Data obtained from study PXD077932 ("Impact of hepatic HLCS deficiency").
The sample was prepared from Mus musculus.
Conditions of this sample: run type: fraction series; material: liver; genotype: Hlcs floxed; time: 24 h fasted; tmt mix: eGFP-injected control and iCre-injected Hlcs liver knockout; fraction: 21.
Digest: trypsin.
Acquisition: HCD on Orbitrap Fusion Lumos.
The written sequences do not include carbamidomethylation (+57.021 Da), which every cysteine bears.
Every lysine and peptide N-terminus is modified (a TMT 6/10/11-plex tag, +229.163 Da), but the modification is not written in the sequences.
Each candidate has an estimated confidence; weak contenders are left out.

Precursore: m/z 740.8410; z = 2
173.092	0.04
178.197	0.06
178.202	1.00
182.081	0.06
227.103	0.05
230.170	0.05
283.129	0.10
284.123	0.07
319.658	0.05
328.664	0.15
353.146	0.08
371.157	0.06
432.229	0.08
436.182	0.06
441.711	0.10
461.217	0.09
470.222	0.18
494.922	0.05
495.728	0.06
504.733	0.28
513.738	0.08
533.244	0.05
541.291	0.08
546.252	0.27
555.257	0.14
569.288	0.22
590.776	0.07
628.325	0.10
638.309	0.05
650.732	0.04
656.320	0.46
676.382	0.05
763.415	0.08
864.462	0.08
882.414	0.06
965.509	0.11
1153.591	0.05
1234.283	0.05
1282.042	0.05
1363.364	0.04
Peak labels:
* 182.081 = y1 +Y
* 283.129 = y2 +T
* 432.229 = b2 +DS
* 569.288 = b3 +H
* 656.320 = b4 +S
* 882.414 = b6 +PE
* 441.711 = b6++
* 470.222 = b7++ +G
* 513.738 = b8++ +S
* 638.309 = b4-H2O
* 461.217 = b7-H2O++
* 504.733 = b8-H2O++
* 555.257 = b9-H2O++
* 590.776 = b10-H2O++
* 541.291 = a3
* 628.325 = a4
* 173.092 = int(TA)
* 227.103 = int(PE)
* 284.123 = int(PEG)
* 371.157 = int(SPEG)
* 230.170 = tag ion
Proposed sequence: DSHSPEGSTATY
Match confidence: firm, 99%
Modified residues: only the fixed ones | Calculated mass: 1479.6681 Da | Explained intensity: 50% | From protein: Peroxisomal membrane protein PEX14 (Pex14, Q9R0A0) | Location: 279-290 | Taxon: Mus musculus | Cleavage: one end was not made by the enzyme | Residues whose order the peaks leave open: D1-S2, P5-E6, T9-A10